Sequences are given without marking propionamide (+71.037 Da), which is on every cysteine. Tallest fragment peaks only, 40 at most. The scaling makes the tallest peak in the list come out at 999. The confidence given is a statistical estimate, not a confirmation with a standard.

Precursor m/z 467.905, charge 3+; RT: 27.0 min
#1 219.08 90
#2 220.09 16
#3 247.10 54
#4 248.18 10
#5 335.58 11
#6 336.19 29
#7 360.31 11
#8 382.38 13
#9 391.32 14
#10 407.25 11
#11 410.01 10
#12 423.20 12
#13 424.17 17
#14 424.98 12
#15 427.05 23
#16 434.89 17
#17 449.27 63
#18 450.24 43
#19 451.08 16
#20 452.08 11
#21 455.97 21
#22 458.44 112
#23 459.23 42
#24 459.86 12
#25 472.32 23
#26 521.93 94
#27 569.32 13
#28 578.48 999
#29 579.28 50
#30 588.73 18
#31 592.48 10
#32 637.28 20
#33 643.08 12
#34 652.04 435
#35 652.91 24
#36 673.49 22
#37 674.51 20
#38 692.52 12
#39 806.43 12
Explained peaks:
m/z 472.32: y8++
m/z 521.93: y9++
m/z 578.48: y10++
m/z 652.04: y11++
m/z 247.10: b2
m/z 449.27: b8++
m/z 219.08: a2
Leading candidate: VFLVHGDEEQTK - 0.99
Modified residues: none | Intensity explained: 72% | Bond coverage: 5 of 11 | Neutral mass: 1400.693 Da

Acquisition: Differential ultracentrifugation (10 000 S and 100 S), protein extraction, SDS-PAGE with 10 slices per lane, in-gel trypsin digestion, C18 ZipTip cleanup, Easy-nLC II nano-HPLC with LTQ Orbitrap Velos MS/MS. The sample: run type: fraction series; organism: Methanosaeta and Candidatus Velamenicoccus archaeovorus (enrichment culture); material: cells; medium: methanogenic medium with limonene as carbon source; fraction: gel slice 01. Protein cleavage by trypsin. Instrument = LTQ Orbitrap Velos; fragmentation = CID. Expect fragment mass errors of up to 0.5 m/z.